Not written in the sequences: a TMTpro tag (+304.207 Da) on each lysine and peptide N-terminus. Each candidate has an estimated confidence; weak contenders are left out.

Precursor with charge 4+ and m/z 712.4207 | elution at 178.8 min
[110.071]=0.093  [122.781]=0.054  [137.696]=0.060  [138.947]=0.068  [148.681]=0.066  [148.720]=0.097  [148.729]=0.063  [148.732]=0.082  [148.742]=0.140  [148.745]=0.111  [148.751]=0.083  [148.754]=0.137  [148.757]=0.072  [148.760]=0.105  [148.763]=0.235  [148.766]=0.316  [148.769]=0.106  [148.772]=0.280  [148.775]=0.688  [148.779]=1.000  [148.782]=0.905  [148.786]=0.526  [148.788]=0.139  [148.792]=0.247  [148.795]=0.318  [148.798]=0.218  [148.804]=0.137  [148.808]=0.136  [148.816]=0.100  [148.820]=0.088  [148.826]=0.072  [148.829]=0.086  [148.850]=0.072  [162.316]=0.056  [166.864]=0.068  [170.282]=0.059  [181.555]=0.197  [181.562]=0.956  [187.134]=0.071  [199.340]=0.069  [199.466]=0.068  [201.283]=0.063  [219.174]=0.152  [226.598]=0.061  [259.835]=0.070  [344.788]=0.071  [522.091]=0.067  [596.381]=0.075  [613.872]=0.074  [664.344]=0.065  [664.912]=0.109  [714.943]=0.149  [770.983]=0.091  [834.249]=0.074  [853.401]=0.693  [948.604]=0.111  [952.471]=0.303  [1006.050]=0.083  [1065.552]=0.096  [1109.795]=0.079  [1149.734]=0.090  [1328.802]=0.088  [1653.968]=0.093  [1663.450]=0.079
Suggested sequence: GFNDDVLLQIVHFLLNRPK
Reliability: strong, 90%
Other possibilities: none
Modified residues: only the fixed ones; Molecular formula: C120[13C]14H214N30[15N]4O33; Monoisotopic mass: 2845.6464 Da; Mass error: +2.6 ppm; Backbone bonds with an ion: 6 of 18; Protein match: Large ribosomal subunit protein mL65 (MRPS30, Q9NP92); Species: Homo sapiens; Stretches of unproven order: G1-D5, L8-Q9, I10-V11, F13-K19
Assigned peaks:
imm(H)	110.071
y7²⁺	596.381
y8²⁺	664.912
y10²⁺	770.983
b5	853.401
b6	952.471
b7	1065.552
y8	1328.802

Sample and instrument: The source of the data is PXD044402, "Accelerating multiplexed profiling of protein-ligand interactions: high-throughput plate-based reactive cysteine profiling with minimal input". The analysed material came from Homo sapiens. Conditions of this sample: strain: HEK293T; material: cell lysate; extract: DBIA-labelled cysteine peptides, streptavidin enrichment. Digestion of the proteins employed trypsin. The peptide ions were fragmented by HCD; the mass spectrometer was Orbitrap Eclipse.